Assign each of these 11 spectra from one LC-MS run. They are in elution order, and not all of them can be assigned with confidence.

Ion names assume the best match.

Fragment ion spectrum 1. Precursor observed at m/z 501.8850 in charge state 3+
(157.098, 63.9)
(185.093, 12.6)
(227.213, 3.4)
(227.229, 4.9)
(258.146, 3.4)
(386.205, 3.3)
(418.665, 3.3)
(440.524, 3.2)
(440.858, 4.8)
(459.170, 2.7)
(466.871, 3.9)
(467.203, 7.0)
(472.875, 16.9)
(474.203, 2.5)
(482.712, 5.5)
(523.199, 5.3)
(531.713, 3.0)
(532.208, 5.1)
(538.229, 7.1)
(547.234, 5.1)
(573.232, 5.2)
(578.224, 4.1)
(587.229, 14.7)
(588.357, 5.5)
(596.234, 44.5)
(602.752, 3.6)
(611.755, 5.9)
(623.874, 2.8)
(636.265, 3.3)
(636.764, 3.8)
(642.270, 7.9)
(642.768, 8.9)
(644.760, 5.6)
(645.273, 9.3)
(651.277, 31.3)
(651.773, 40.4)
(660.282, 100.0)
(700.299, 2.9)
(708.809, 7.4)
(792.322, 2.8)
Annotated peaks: 482.712 y8^2, 547.234 y9^2 +E, 611.755 y10^2 +E, 660.282 y11^2 +P, 440.524 y11^3, 708.809 y12^2 +P, 472.875 y12^3, 185.093 b2 +SP, 258.146 y2-17, 386.205 y3-17, 651.277 y5-18, 474.203 y8-17^2, 538.229 y9-18^2, 602.752 y10-18^2, 651.773 y11-17^2, 700.299 y12-17^2, 157.098 a2, 440.858 y11^3 isotope
Assignment: SPPEEHSAVEQQK with a calcium ion in place of two protons (+37.947 Da); the site is not settled
Certainty: 0.40

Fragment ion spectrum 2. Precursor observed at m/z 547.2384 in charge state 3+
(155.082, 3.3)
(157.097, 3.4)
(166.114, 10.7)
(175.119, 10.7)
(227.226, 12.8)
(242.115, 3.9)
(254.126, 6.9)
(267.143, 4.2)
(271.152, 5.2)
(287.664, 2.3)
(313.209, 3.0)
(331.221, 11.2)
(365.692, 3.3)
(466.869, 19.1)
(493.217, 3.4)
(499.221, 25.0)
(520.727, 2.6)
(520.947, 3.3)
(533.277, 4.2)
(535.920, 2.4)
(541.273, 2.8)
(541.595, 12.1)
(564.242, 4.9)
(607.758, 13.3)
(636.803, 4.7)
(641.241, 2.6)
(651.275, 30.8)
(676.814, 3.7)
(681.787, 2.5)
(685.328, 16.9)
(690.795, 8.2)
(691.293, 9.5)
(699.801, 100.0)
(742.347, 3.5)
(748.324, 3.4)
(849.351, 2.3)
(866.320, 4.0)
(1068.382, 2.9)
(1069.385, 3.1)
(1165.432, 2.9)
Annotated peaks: 175.119 y1 +R, 331.221 y2 +R, 166.114 y2^2, 533.277 y4 +SD, 267.143 y4^2, 520.727 y9^2, 564.242 y10^2 +S, 607.758 y11^2 +S, 651.275 y12^2 +S, 699.801 y13^2 +P, 466.869 y13^3, 748.324 y14^2 +P, 499.221 y14^3, 242.115 b3 +SGP, 313.209 y2-18, 849.351 y7-17, 690.795 y13-18^2, 691.293 y13-17^2, 155.082 int(GP)
Assignment: SGPPSSSSSSMDSDRR
Certainty: 0.99

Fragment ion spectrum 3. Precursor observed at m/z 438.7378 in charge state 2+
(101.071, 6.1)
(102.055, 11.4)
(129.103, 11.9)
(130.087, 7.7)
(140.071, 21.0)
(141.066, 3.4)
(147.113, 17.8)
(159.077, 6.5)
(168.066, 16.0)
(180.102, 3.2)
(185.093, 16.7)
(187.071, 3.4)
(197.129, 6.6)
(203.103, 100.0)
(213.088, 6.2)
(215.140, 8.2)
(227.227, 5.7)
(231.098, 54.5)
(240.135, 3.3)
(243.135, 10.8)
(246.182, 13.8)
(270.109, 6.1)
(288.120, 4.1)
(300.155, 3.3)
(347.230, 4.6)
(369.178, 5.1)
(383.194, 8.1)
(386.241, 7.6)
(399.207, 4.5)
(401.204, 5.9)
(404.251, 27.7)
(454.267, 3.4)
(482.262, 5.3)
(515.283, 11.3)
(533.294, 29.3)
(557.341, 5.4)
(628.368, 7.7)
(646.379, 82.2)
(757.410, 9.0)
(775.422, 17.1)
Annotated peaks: 147.113 y1 +K, 246.182 y2 +V, 347.230 y3 +T, 404.251 y4 +G, 533.294 y5 +E, 646.379 y6 +L, 775.422 y7 +E, 231.098 b2 +TE, 129.103 y1-18, 130.087 y1-17, 386.241 y4-18, 515.283 y5-18, 628.368 y6-18, 757.410 y7-18, 213.088 b2-18, 203.103 a2, 141.066 int(GT-18), 159.077 int(GT), 187.071 int(EG), 215.140 int(EL-28), 243.135 int(EL), 270.109 int(EGT-18), 288.120 int(EGT), 300.155 int(LEG), 401.204 int(LEGT), 102.055 imm. E
Assignment: TELEGTVK
Certainty: 0.99

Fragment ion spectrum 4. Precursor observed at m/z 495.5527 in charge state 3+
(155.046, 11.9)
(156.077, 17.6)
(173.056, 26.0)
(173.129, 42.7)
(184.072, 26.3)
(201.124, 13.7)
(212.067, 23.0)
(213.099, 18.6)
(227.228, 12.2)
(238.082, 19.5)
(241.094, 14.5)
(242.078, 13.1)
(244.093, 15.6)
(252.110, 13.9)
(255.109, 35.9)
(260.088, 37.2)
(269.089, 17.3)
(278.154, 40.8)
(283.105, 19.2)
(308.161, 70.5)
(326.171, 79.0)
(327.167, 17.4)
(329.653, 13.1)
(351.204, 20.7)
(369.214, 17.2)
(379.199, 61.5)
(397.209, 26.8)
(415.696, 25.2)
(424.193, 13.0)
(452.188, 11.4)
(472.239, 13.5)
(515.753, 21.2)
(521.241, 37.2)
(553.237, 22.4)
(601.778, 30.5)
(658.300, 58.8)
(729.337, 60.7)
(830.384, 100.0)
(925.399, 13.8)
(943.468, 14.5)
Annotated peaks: 278.154 y2 +MK, 521.241 y4 +NE, 658.300 y5 +H, 329.653 y5^2, 729.337 y6 +A, 830.384 y7 +T, 415.696 y7^2, 943.468 y8 +L, 472.239 y8^2, 515.753 y9^2 +S, 601.778 y11^2 +GD, 155.046 b2 +D(-18.01)G, 212.067 b3 +G, 283.105 b4 +A, 184.072 a3, 255.109 a4, 173.056 int(GD), 173.129 int(SL-28), 201.124 int(SL), 242.078 int(GDS-18), 244.093 int(NE), 252.110 int(HN), 260.088 int(GDS), 424.193 int(TAHN), 452.188 int(AHNE)
Assignment: D(-18.01)GGAGDSLTAHNEMK
Certainty: 0.85

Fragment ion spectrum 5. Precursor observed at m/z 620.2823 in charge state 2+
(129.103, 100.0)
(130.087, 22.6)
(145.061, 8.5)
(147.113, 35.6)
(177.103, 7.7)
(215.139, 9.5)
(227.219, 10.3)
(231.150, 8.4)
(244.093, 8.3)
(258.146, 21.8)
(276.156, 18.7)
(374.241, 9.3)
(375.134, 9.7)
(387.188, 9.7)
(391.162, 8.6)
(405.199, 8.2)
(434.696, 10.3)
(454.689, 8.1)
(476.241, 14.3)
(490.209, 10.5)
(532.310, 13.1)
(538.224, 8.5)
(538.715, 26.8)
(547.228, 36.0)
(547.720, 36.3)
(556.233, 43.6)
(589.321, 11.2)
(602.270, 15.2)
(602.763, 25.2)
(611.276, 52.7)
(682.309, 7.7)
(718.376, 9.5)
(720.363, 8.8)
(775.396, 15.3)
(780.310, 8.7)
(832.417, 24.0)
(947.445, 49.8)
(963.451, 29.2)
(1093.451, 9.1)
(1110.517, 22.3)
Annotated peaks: -
Assignment: unknown

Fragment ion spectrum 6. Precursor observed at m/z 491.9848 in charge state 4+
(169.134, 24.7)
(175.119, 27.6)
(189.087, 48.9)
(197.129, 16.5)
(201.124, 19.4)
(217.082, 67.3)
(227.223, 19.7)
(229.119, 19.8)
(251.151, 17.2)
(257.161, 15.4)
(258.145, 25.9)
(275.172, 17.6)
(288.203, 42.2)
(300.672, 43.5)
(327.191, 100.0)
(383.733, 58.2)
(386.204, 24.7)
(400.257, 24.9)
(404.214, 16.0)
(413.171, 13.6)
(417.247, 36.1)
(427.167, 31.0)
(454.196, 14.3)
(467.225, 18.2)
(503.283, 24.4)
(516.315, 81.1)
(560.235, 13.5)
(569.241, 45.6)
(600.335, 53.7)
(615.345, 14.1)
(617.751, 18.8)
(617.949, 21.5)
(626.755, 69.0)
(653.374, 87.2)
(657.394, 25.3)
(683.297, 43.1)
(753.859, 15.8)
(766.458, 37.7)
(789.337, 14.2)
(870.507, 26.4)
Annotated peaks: 275.172 y2 +QK, 404.214 y3 +E, 503.283 y4 +V, 600.335 y5 +P, 300.672 y5^2, 617.949 y16^3, 229.119 b2 +LD, 683.297 b12^2, 257.161 y2-18, 258.145 y2-17, 386.204 y3-18, 201.124 a2
Assignment: LDTENIEPEASKPVEQK with a calcium ion in place of two protons (+37.947 Da); the site is not settled
Certainty: 0.40

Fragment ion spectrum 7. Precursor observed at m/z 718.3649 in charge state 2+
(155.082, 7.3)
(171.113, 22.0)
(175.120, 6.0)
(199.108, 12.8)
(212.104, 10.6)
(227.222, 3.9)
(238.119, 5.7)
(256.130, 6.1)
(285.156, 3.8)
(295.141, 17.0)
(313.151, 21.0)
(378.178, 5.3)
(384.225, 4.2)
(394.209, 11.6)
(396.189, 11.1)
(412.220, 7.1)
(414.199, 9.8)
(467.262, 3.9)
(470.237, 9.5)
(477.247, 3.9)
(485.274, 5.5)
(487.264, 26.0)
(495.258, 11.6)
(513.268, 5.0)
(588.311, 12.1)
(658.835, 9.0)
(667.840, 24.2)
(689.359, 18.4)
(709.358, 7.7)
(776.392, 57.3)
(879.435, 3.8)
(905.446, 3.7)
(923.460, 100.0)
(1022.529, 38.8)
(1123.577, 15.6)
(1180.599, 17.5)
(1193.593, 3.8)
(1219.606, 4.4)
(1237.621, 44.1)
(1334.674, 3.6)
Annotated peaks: 175.120 y1 +R, 487.264 y5, 588.311 y6 +T, 689.359 y7 +T, 776.392 y8 +S, 923.460 y9 +F, 1022.529 y10 +V, 1123.577 y11 +T, 1180.599 y12 +G, 1237.621 y13 +G, 1334.674 y14 +P, 667.840 y14^2, 199.108 b2 +TP, 256.130 b3 +G, 313.151 b4 +G, 414.199 b5 +T, 513.268 b6 +V, 470.237 y5-17, 905.446 y9-18, 1219.606 y13-18, 658.835 y14-18^2, 238.119 b3-18, 295.141 b4-18, 396.189 b5-18, 495.258 b6-18, 171.113 a2, 285.156 a4, 485.274 a6, 709.358 precursor-18^2, 155.082 int(PG), 212.104 int(PGG), 412.220 int(PGGTV)
Assignment: TPGGTVFSTTPGGTR
Certainty: 0.99

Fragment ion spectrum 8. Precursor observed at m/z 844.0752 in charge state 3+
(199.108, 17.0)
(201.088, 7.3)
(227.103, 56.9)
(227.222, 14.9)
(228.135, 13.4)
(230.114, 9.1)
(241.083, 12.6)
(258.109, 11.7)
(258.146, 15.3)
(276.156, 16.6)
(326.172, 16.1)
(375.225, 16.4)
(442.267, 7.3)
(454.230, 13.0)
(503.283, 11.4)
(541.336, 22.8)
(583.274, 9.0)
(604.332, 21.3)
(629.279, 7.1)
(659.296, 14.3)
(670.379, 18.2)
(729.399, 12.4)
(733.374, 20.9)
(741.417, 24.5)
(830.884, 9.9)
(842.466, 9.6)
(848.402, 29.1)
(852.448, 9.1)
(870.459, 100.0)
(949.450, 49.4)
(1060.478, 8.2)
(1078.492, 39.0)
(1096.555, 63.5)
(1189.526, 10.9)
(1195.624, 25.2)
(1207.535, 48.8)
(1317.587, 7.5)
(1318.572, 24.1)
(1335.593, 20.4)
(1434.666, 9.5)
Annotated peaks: 276.156 y2 +EK, 375.225 y3 +V, 503.283 y4 +Q, 604.332 y5 +T, 733.374 y6 +E, 848.402 y7 +D, 949.450 y8 +T, 1078.492 y9 +E, 1207.535 y10 +E, 1335.593 y11 +Q, 1434.666 y12 +V, 830.884 y14^2 +PE, 442.267 b4, 541.336 b5 +V, 670.379 b6 +E, 741.417 b7 +A, 870.459 b8 +E, 1096.555 b10 +PE, 1195.624 b11 +V, 258.146 y2-18, 1060.478 y9-18, 1189.526 y10-18, 1317.587 y11-18, 1318.572 y11-17, 659.296 y11-18^2, 852.448 b8-18, 842.466 a8, 199.108 int(EP-28), 201.088 int(EA), 227.103 int(EP), 228.135 int(VQ), 230.114 int(TQ), 258.109 int(QE), 326.172 int(PEV), 454.230 int(PEVQ), 583.274 int(PEVQE)
Assignment: KIEAVEAEPEVQEETDETQVEK
Certainty: 0.75

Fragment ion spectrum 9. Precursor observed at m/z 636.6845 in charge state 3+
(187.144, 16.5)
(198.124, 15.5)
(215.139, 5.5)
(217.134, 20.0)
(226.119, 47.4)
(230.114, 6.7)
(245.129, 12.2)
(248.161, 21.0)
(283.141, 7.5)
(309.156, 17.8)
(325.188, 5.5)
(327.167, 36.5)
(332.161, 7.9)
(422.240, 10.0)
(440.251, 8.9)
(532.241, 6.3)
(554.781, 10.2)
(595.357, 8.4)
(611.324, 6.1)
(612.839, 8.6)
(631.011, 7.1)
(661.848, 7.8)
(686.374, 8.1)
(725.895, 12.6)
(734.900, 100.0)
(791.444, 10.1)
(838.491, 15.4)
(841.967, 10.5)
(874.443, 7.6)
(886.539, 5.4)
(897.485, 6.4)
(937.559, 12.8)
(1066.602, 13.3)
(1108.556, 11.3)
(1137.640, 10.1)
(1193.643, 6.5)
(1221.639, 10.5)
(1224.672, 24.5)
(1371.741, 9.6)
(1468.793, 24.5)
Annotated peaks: 248.161 y2 +TK, 595.357 y5 +PHI, 838.491 y7 +SR, 937.559 y8 +V, 1066.602 y9 +E, 1137.640 y10 +A, 1224.672 y11 +S, 612.839 y11^2, 1371.741 y12 +F, 686.374 y12^2, 1468.793 y13 +P, 734.900 y13^2, 791.444 y14^2 +I, 841.967 y15^2 +T, 226.119 b2 +PQ, 327.167 b3 +T, 440.251 b4 +I, 725.895 y13-18^2, 897.485 y16-17^2, 309.156 b3-18, 422.240 b4-18, 198.124 a2, 631.011 precursor-17^3, 187.144 int(TI-28), 215.139 int(TI), 217.134 int(PF-28), 230.114 int(QT), 245.129 int(PF), 332.161 int(PFS), 532.241 int(PFSAE)
Assignment: PQTIPFSAEVSRPHITK
Certainty: 0.99

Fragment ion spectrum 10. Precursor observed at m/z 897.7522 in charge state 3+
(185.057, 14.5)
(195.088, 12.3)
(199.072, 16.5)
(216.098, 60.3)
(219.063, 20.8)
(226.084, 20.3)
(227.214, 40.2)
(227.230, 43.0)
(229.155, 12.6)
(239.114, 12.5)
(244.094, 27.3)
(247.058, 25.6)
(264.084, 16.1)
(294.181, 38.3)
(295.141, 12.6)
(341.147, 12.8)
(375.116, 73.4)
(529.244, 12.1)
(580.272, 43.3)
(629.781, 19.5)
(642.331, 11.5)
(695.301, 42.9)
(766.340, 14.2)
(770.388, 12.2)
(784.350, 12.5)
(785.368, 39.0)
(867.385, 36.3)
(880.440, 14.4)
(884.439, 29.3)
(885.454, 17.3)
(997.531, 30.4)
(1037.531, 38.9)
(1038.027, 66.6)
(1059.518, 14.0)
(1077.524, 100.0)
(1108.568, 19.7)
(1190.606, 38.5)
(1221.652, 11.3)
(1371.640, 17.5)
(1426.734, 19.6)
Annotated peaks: 294.181 y2 +FK, 580.272 y5 +GND, 695.301 y6 +N[+0.9840], 766.340 y7 +A, 867.385 y8 +T, 1077.524 y10 +PL, 1190.606 y11 +L, 1426.734 y13 +HV, 1037.531 y19^2, 244.094 b2 +NE, 341.147 b3 +P, 1059.518 y10-18, 226.084 b2-18, 216.098 a2, 219.063 int(PC[+45.9877]-28), 247.058 int(PC[+45.9877]), 375.116 int(PC[+45.9877]Q), 1038.027 y19^2 isotope
Assignment: NEPC[+45.9877]QPAFGFQHVLPLTAN[+0.9840]GNDFK
Certainty: 0.90

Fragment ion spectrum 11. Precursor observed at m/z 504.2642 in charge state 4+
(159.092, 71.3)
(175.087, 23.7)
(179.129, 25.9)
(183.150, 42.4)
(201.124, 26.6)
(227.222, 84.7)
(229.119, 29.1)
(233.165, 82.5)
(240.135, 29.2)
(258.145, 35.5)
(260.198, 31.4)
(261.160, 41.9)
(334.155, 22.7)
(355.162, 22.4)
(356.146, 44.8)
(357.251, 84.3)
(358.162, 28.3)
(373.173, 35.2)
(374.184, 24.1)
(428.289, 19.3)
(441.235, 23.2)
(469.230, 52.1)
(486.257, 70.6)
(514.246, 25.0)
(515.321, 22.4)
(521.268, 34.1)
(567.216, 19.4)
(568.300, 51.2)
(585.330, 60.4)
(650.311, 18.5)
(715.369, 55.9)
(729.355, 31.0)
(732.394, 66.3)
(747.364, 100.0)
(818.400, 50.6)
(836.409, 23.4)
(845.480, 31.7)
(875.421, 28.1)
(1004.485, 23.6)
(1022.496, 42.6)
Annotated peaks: 260.198 y2 +LK, 357.251 y3 +P, 179.129 y3^2, 428.289 y4 +A, 515.321 y5 +S, 836.409 y8 +APE(+23.96), 1022.496 y9 +W, 258.145 b2 +KE, 373.173 b3 +D, 486.257 b4 +L, 585.330 b5 +V, 732.394 b6 +F, 845.480 b7 +I, 650.311 y6-18, 747.364 y7-18, 374.184 y7-18^2, 818.400 y8-18, 1004.485 y9-18, 240.135 b2-18, 355.162 b3-18, 356.146 b3-17, 469.230 b4-17, 568.300 b5-17, 201.124 int(DL-28), 229.119 int(DL), 233.165 int(FI-28), 261.160 int(FI), 334.155 int(FW), 358.162 int(EDL), 159.092 imm. W
Assignment: KEDLVFIFWAPESAPLK plus an aluminium ion in place of three protons (+23.958 Da), site not determined
Certainty: 0.90

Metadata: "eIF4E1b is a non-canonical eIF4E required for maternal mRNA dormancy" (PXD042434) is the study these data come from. Organism: Danio rerio. Enzymatic digestion was performed using trypsin. Frag. method: HCD.